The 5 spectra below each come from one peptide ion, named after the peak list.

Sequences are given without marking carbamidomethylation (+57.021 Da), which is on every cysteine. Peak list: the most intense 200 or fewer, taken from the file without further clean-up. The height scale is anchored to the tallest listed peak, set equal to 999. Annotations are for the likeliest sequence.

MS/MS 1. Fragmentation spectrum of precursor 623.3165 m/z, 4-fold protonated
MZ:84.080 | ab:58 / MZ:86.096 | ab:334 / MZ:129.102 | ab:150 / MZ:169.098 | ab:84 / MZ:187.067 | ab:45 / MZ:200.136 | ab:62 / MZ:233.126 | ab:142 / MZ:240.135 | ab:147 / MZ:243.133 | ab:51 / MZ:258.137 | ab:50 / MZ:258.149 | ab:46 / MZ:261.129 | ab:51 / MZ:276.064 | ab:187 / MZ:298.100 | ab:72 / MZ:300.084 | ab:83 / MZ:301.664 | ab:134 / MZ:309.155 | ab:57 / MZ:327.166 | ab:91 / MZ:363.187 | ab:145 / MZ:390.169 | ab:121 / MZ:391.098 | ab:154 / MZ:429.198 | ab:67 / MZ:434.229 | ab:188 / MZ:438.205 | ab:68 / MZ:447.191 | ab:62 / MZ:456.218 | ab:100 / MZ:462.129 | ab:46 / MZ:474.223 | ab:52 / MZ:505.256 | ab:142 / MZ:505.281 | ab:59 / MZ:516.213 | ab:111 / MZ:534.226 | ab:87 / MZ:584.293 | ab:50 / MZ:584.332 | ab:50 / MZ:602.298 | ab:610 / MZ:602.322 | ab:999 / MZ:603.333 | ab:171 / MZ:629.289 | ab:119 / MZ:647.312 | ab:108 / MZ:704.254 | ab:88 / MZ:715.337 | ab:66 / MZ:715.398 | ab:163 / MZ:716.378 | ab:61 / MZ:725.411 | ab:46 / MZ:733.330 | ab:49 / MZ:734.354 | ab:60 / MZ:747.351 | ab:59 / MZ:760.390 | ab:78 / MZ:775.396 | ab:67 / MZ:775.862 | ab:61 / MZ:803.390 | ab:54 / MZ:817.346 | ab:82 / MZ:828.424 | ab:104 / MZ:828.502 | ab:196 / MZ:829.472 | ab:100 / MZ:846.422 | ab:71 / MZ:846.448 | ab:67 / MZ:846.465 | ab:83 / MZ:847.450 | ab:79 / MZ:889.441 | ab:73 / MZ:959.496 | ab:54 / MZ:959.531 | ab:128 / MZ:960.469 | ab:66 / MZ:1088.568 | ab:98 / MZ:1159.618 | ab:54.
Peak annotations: L/I immonium (86.096), y(1)-H2O (129.102), b(2) (200.136), internal PAA (240.135), y(2)-H2O (258.149), y(6)^2+ (301.664), y(3) (363.187), internal PYE (390.169), internal DCD (391.098), y(4) (434.229), internal PYEG (447.191), y(5) (505.256), internal PYEGS (534.226), y(6)-H2O (584.293), y(6) (602.322), b(6)-NH3 (629.289), internal PYEGSI (647.312), b(7)-H2O (715.337), y(7) (715.398), b(8)-H2O (828.424), y(8) (828.502), b(8) (846.448), b(9) (959.531), b(10) (1088.568), b(11) (1159.618)
Matches:
1. AKPYEGSILEADCDILIPAASEK (very likely)
Calculated monoisotopic mass: 2489.2360 Da | Explained intensity: 53% | Backbone bonds with an ion: 11 of 22 | Residues the ladder does not order: A1-K2, P3-I8, D12-I15, S21-K23

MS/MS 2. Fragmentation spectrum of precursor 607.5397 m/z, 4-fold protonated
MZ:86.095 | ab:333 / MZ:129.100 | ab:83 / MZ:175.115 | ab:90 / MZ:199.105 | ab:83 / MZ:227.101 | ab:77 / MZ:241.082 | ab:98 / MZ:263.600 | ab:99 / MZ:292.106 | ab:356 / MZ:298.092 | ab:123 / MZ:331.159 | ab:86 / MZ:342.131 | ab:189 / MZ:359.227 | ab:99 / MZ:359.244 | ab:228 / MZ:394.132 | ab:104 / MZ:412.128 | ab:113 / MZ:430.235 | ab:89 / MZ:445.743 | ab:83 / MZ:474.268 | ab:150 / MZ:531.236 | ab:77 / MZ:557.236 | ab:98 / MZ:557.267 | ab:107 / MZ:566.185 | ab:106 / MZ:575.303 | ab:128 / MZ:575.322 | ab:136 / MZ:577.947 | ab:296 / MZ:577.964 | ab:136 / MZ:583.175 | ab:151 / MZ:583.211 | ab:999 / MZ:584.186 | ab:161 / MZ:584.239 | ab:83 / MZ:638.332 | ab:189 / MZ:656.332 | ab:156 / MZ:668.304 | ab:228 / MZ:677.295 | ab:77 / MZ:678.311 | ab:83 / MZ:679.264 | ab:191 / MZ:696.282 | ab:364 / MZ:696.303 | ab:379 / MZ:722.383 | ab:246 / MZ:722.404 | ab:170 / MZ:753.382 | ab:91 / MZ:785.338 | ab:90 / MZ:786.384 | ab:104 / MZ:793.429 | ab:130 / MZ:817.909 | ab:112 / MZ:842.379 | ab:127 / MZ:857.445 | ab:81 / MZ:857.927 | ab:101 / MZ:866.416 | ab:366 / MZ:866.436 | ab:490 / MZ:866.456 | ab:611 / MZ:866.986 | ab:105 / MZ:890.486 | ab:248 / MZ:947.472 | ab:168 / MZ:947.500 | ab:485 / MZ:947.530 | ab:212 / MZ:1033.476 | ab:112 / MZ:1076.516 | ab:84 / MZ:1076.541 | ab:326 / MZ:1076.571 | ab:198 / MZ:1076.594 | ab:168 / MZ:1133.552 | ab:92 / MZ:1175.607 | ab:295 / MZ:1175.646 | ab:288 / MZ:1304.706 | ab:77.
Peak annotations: L/I immonium (86.095), b(4)^2+ (263.600), b(5)^2+ (292.106), b(2) (298.092), internal PED (342.131), y(3) (359.244), b(3)-H2O (394.132), internal DSKV (430.235), y(8)^2+ (445.743), y(4) (474.268), b(5)-NH3 (566.185), y(5) (575.322), y(16)^3+ (577.964), b(5) (583.211), internal PEDSKV (656.332), b(6)-NH3 (679.264), b(6) (696.282), y(6) (722.383), y(14)^2+ (753.382), y(7) (793.429), y(15)^2+ (817.909), y(16)-H2O^2+ (857.445), y(16)-NH3^2+ (857.927), y(16)^2+ (866.436), y(8) (890.486), y(9) (947.500), y(10) (1076.541), y(11) (1175.607)
Matches:
1. HCNNGIPEDSKVEGPAFTDAIR (near certain)
Calculated monoisotopic mass: 2426.1285 Da | Explained intensity: 53% | Backbone bonds with an ion: 15 of 21 | Residues the ladder does not order: H1-C2, D9-K11, A20-R22

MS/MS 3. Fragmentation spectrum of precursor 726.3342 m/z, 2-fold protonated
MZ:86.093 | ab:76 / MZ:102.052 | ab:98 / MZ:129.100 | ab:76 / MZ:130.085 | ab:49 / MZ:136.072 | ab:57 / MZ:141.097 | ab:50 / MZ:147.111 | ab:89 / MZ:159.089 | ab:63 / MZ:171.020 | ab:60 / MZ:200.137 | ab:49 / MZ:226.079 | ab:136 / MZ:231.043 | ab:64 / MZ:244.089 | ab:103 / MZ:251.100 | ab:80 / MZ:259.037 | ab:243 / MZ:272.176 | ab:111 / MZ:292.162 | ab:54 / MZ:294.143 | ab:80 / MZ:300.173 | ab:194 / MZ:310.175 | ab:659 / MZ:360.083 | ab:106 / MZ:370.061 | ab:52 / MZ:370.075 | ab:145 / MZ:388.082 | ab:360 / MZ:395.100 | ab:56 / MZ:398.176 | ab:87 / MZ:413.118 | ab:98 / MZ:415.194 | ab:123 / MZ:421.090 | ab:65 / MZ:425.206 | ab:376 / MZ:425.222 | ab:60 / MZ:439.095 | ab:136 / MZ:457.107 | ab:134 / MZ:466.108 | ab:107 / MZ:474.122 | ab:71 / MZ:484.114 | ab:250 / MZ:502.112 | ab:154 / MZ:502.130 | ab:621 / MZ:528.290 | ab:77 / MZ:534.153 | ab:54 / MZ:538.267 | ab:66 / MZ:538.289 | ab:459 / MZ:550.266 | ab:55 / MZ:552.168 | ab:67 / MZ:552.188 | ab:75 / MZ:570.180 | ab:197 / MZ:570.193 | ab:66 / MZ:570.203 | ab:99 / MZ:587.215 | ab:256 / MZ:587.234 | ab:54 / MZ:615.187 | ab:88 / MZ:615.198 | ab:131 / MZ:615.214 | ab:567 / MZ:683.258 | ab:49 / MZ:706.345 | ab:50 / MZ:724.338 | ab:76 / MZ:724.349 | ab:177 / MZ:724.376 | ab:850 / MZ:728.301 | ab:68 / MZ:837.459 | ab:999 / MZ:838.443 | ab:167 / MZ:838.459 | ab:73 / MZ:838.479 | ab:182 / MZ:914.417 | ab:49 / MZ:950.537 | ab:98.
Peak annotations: a(1) (102.052), y(1)-NH3 (130.085), y(1) (147.111), W immonium (159.089), y(2)-H2O (292.162), y(2) (310.175), y(4) (538.267), y(5) (724.338), b(7) (914.417)
Matches:
1. EMMKHAWNNYK (very likely)
Calculated monoisotopic mass: 1450.6486 Da | Explained intensity: 11% | Backbone bonds with an ion: 4 of 10 | Residues the ladder does not order: E1-A6

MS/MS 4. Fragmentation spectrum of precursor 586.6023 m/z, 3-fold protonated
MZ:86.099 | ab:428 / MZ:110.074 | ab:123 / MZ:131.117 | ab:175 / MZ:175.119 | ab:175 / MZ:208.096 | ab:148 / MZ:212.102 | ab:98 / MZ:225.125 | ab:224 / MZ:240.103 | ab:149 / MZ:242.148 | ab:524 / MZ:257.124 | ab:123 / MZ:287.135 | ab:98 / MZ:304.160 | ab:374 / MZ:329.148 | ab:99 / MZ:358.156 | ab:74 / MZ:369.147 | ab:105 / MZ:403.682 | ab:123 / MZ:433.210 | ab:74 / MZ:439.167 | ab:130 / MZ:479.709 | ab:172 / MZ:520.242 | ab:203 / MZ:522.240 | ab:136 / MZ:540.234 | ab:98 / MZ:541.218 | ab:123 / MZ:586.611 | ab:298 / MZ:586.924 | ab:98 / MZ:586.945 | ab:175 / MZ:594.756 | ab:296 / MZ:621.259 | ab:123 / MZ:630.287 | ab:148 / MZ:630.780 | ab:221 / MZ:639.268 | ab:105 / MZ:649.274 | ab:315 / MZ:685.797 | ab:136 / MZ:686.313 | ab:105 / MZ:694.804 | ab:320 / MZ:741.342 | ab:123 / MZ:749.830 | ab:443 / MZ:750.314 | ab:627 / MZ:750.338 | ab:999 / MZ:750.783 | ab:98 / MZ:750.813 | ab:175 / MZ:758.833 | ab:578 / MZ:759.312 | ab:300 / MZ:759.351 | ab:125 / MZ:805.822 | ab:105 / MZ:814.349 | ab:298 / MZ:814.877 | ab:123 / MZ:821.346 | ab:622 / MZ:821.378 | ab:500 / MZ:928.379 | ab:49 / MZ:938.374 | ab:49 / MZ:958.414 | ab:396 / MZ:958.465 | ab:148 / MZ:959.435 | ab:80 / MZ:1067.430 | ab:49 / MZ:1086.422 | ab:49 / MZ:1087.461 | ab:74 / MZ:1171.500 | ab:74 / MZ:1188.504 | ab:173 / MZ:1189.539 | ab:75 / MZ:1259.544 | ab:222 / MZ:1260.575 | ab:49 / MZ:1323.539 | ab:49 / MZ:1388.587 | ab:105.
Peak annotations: L/I immonium (86.099), y(1) (175.119), y(3)-H2O^2+ (208.096), b(2)-NH3 (225.125), b(2) (242.148), internal QQ (257.124), y(2)-NH3 (287.135), y(2) (304.160), y(3) (433.210), y(8)^2+ (479.709), y(4) (520.242), y(10)^2+ (594.756), y(11)-H2O^2+ (621.259), y(11)^2+ (630.287), y(5) (649.274), y(12)-H2O^2+ (685.797), y(12)^2+ (694.804), y(13)-H2O^2+ (749.830), y(13)-NH3^2+ (750.314), y(6) (750.338), y(13)-NH3^2+ M+1 (750.813), y(13)^2+ (758.833), y(14)-NH3^2+ (814.349), y(7) (821.378), y(8) (958.414), y(9) (1087.461), y(10)-NH3 (1171.500), y(10) (1188.504), y(11) (1259.544), y(12) (1388.587)
Matches:
1. LQQEATEHATESEER (near certain)
Calculated monoisotopic mass: 1756.7864 Da | Explained intensity: 65% | Backbone bonds with an ion: 13 of 14 | Residues the ladder does not order: L1-Q2

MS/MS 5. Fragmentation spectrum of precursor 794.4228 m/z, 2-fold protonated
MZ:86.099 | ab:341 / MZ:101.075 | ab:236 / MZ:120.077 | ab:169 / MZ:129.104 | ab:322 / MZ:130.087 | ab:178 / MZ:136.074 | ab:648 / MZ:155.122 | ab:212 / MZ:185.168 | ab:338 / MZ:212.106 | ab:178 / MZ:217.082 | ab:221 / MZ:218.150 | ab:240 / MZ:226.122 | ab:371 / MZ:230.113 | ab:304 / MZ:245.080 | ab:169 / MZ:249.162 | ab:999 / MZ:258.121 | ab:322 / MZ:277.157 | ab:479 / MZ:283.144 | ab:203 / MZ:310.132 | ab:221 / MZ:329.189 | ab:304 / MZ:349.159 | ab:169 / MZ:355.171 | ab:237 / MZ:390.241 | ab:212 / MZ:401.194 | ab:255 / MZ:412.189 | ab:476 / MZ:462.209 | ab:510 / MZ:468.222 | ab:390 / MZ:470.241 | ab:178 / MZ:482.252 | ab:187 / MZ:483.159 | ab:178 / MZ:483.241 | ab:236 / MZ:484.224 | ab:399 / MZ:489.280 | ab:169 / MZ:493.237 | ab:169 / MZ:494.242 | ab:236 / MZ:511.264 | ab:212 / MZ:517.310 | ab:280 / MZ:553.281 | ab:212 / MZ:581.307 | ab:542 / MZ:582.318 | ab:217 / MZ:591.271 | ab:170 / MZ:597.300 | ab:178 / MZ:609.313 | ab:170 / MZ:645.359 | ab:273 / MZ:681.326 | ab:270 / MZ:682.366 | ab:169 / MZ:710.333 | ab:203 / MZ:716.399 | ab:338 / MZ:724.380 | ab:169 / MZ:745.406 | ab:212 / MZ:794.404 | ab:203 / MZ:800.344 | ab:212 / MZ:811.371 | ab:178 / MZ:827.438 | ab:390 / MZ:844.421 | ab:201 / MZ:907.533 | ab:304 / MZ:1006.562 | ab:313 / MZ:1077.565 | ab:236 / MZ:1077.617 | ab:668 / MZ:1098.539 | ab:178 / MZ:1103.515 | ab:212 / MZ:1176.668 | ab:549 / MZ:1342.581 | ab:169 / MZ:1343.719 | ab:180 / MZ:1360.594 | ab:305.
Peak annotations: L/I immonium (86.099), y(1)-H2O (129.104), y(1)-NH3 (130.087), Y immonium (136.074), b(3) (283.144), b(4) (412.189), b(5)-H2O (493.237), y(5) (645.359), b(8) (844.421), y(8) (1006.562), y(9) (1077.617), y(10) (1176.668)
Matches:
1. GPQEVAVYVQELQK (very likely)
Calculated monoisotopic mass: 1586.8304 Da | Explained intensity: 24% | Backbone bonds with an ion: 6 of 13 | Residues the ladder does not order: G1-Q3, V7-Y8, Q10-K14

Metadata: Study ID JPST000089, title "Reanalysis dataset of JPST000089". Taxonomy: Homo sapiens. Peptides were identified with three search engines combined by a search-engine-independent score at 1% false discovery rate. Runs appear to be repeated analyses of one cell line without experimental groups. Proteolysis: trypsin. Instrument: TripleTOF 5600.